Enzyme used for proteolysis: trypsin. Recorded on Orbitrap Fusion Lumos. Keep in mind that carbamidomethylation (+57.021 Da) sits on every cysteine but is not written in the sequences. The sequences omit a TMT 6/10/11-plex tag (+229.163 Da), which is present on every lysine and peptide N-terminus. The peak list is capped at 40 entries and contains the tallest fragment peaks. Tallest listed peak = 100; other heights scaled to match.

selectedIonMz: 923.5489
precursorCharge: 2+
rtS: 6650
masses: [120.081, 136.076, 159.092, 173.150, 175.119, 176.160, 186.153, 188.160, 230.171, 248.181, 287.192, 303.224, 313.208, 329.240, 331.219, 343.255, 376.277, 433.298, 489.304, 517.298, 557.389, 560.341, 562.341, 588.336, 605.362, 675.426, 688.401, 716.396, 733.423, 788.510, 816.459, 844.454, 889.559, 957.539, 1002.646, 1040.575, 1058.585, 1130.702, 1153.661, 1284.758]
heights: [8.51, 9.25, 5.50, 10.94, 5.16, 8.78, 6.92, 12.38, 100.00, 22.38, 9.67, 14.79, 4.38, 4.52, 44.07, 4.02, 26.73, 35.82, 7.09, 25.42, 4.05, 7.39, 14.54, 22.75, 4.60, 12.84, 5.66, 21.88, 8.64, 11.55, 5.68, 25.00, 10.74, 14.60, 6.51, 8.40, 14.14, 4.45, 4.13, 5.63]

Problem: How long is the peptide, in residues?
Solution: Number of residues: 12.

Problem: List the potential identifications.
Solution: TWAQQLTLLEGK
Probability: 99%

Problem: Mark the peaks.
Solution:
imm W	159.09
tag ion	230.17
a1	303.22
b1	331.22
y1	376.28
y2	433.30
a2	489.30
b2	517.30
a3	560.34
y3	562.34
b3	588.34
y4	675.43
a4	688.40
b4	716.40
y5	788.51
a5	816.46
b5	844.45
y6	889.56
b6	957.54
y7	1002.65
b7-H2O	1040.58
b7	1058.59
y8	1130.70
b8-H2O	1153.66
b9	1284.76

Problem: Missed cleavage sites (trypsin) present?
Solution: No missed sites.

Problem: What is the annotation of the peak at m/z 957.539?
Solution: The m/z 957.539 peak is b6, meaning the first 6 residues (TWAQQL), charge 1+.